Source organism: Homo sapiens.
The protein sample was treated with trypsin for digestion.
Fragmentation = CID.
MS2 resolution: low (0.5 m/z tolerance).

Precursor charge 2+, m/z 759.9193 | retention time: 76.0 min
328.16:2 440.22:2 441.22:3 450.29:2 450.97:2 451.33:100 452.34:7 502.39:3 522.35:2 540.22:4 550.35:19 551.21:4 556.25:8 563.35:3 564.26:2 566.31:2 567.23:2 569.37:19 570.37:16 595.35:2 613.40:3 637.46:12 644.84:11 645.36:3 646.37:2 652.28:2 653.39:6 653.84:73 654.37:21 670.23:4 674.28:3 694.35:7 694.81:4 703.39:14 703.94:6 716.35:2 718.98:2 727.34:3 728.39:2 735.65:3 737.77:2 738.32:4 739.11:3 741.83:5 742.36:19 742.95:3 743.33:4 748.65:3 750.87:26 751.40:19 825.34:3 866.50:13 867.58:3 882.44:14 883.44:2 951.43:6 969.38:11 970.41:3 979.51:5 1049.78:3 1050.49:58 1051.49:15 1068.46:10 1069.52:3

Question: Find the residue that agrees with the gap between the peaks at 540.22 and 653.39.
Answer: Gap 113.17: leucine or isoleucine (L/I), residue mass 113.08.

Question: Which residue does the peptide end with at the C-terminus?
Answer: That is lysine (K).

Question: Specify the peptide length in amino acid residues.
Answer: Residues: 12.

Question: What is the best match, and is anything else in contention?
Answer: (+42.01)-AVPTELDGGSVK(+304.21)
Estimated confidence: 0.99

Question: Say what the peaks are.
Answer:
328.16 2 none
440.22 2 none
441.22 3 none
450.29 2 none
450.97 2 none
451.33 100 y1
452.34 7 y1 isotope
502.39 3 none
522.35 2 b5-H2O
540.22 4 b5
550.35 19 y2
551.21 4 y2 isotope
556.25 8 none
563.35 3 none
564.26 2 none
566.31 2 none
567.23 2 none
569.37 19 none
570.37 16 none
595.35 2 none
613.40 3 none
637.46 12 y3
644.84 11 y10-H2O++
645.36 3 none
646.37 2 none
652.28 2 none
653.39 6 b6
653.84 73 y10++
654.37 21 none
670.23 4 none
674.28 3 none
694.35 7 none
694.81 4 none
703.39 14 y11++
703.94 6 none
716.35 2 none
718.98 2 none
727.34 3 none
728.39 2 none
735.65 3 none
737.77 2 none
738.32 4 none
739.11 3 none
741.83 5 none
742.36 19 none
742.95 3 none
743.33 4 none
748.65 3 none
750.87 26 precursor-H2O++
751.40 19 none
825.34 3 b8
866.50 13 y6
867.58 3 y6 isotope
882.44 14 b9
883.44 2 b9 isotope
951.43 6 b10-H2O
969.38 11 b10
970.41 3 b10 isotope
979.51 5 y7
1049.78 3 none
1050.49 58 b11-H2O
1051.49 15 b11-H2O isotope
1068.46 10 b11
1069.52 3 b11 isotope

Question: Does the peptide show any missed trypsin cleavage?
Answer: Missed sites: 0.

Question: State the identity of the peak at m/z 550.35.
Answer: The signal at m/z 550.35 corresponds to y2, namely the last 2 residues (VK), charge 1+.

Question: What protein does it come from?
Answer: RNA 5'-monophosphate methyltransferase (BCDIN3D, Q7Z5W3), residues 2 to 13.